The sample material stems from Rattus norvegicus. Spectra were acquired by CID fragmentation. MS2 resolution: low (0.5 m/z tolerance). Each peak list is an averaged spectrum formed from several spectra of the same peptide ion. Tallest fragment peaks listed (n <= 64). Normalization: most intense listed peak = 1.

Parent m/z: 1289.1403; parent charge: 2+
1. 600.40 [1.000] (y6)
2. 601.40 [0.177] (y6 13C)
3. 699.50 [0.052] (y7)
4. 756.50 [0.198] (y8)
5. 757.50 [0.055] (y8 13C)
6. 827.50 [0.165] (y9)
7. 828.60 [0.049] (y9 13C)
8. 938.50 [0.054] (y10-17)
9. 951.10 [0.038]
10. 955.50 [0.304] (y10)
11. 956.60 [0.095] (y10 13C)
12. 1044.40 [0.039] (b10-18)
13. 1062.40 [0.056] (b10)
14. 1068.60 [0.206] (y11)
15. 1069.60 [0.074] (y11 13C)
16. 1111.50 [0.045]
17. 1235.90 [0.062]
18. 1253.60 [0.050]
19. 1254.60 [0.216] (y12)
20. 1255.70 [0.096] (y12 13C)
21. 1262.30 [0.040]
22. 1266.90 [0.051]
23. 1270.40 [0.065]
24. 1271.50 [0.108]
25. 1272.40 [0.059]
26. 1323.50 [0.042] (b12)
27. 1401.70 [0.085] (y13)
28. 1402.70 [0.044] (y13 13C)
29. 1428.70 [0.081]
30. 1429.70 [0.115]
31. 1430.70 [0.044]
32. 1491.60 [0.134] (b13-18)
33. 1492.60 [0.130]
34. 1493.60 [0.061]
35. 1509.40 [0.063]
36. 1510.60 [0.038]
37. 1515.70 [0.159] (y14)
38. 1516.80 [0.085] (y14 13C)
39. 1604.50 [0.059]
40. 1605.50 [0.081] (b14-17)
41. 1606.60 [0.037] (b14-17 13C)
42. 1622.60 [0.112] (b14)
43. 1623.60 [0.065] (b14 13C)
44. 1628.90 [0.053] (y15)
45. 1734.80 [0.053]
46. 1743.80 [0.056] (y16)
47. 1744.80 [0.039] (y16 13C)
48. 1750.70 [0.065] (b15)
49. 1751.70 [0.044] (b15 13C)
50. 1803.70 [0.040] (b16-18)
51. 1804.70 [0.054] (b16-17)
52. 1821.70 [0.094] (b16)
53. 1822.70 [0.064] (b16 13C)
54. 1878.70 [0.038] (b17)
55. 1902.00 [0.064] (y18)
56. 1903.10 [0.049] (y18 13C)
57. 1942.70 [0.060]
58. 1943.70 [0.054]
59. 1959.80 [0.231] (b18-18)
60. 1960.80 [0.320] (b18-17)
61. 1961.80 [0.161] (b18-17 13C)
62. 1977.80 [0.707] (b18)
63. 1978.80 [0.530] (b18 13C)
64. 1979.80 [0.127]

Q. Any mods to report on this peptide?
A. No.

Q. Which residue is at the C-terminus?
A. R, arginine.

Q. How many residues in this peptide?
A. 24 residues.

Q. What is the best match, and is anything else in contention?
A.
* VFNDAEGTDINFWIQAGVPGASLR [firm, 99%]

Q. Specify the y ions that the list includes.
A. y6, y7, y8, y9, y10, y11, y12, y13, y14, y15, y16 and y18.